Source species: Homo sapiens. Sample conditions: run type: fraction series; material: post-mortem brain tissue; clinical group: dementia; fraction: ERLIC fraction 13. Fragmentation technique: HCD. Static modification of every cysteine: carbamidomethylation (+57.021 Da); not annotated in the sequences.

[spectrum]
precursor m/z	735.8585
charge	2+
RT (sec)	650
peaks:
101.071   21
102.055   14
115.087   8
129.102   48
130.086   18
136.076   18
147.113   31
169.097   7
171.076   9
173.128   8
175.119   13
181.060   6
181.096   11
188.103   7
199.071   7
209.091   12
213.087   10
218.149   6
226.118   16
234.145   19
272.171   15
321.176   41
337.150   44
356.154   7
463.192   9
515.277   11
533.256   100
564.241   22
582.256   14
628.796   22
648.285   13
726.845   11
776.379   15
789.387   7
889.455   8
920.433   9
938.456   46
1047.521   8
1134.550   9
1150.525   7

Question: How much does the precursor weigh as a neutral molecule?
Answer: (m/z − 1.00728) × 2 = 1469.702 Da.

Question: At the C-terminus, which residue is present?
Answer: Lysine, symbol K.

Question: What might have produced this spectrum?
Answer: [Gln->pyro-Glu]-QPQSGTLKDPDSSK, probability 0.99

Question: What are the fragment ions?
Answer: 147.113 is y1; 234.145 is y2; 321.176 is y3; 533.256 is y5; 648.285 is y6; 776.379 is y7; 889.455 is y8; 1047.521 is y10; 1134.550 is y11; 209.091 is b2; 337.150 is b3; 582.256 is b6; 938.456 is b9; 1150.525 is b11; 129.102 is y1-H2O; 130.086 is y1-NH3; 463.192 is b5-H2O; 564.241 is b6-H2O; 920.433 is b9-H2O; 181.096 is a2; 726.845 is precursor-H2O++; 213.087 is DP internal; 226.118 is PQ internal; 101.071 is Q immonium

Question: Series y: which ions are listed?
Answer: y1, y2, y3, y5, y6, y7, y8, y10 and y11.